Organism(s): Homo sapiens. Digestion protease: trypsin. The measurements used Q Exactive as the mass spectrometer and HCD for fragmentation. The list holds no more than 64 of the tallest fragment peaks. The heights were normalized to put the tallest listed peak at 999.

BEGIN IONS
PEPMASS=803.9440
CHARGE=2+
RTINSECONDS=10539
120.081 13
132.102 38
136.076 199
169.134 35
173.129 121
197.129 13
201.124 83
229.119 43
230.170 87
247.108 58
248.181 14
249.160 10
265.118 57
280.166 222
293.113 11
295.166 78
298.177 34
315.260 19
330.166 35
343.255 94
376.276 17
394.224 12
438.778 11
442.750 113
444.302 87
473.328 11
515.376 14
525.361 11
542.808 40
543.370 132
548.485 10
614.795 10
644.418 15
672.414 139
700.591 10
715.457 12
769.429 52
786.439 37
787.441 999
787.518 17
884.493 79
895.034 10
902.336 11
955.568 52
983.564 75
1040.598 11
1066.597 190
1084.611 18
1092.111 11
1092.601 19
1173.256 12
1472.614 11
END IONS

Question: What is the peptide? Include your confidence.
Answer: (+229.16)-LTVEDPVTVEYI
Confidence: 99%

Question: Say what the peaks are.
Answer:
- 132.102: y1+
- 136.076: imm Y
- 169.134: internal-PV-CO
- 173.129: internal-TV-CO
- 197.129: internal-PV
- 201.124: internal-TV
- 229.119: internal-VE
- 230.170: whole tag
- 265.118: internal-EY-CO
- 280.166: internal-PVT-H2O
- 293.113: internal-EY
- 295.166: y2+
- 298.177: internal-PVT
- 315.260: a1+
- 330.166: internal-TVE
- 343.255: b1+
- 444.302: b2+
- 515.376: a3+
- 525.361: b3-H2O+
- 543.370: b3+
- 644.418: a4+
- 672.414: b4+
- 769.429: b5-H2O+
- 787.441: b5+
- 884.493: b6+
- 955.568: a7+
- 983.564: b7+
- 1066.597: b8-H2O+
- 1084.611: b8+

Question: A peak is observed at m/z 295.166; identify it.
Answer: Peak m/z 295.166 -> y2+: the last 2 residues (YI), charge 1+.

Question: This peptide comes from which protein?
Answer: Proteasome subunit alpha-type 8 (PSMA8, Q8TAA3), residues 104 to 115 (not unique: other genes encoding it, 1).

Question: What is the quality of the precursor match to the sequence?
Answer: Calculation gives m/z 803.9425, hence an error of +1.9 ppm.